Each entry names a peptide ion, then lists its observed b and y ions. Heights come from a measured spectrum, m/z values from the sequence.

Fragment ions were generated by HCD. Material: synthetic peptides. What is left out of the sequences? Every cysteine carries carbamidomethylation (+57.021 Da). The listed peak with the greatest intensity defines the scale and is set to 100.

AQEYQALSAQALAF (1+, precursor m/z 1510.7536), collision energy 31
200.103(69) "b(2)",
329.146(52) "b(3)",
492.209(82) "b(4)",
620.267(38) "b(5)",
691.305(100) "b(6)",
804.389(97) "b(7)",
962.458(36) "b(9)",
1161.553(39) "b(11)"

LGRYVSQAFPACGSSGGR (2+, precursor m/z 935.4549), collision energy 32
848.368(100) "y(9)",
995.436(33) "y(10)",
1022.542(67) "b(9)",
1281.564(67) "y(13)",
1543.696(33) "y(15)"

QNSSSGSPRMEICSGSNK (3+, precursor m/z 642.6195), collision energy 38
147.113(62) "y(1)",
243.109(30) "b(2)",
261.156(84) "y(2)",
330.141(4) "b(3)",
348.188(39) "y(3)",
405.209(34) "y(4)",
492.241(50) "y(5)",
591.274(4) "y(10)++",
639.800(56) "y(11)++",
652.272(52) "y(6)",
683.316(25) "y(12)++",
711.827(83) "y(13)++",
755.343(100) "y(14)++",
765.356(27) "y(7)",
798.859(59) "y(15)++",
833.351(22) "b(16)++",
842.375(51) "y(16)++",
894.399(9) "y(8)",
899.396(18) "y(17)++",
1025.439(11) "y(9)"

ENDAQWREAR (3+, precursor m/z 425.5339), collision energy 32
175.119(20) "y(1)",
246.156(53) "y(2)",
266.154(35) "y(4)++",
359.193(99) "y(5)++",
375.199(19) "y(3)",
423.222(74) "y(6)++",
458.741(100) "y(7)++",
516.255(83) "y(8)++",
531.300(1) "y(4)",
573.276(25) "y(9)++",
717.379(1) "y(5)",
900.396(2) "b(7)"

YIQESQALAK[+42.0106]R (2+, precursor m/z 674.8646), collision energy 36
175.119(36) "y(1)",
277.155(22) "b(2)",
345.224(19) "y(2)",
405.213(15) "b(3)",
416.262(52) "y(3)",
529.346(47) "y(4)",
534.256(3) "b(4)",
600.383(63) "y(5)",
621.288(1) "b(5)",
728.441(31) "y(6)",
815.473(100) "y(7)",
944.516(78) "y(8)",
1072.575(78) "y(9)",
1185.659(4) "y(10)"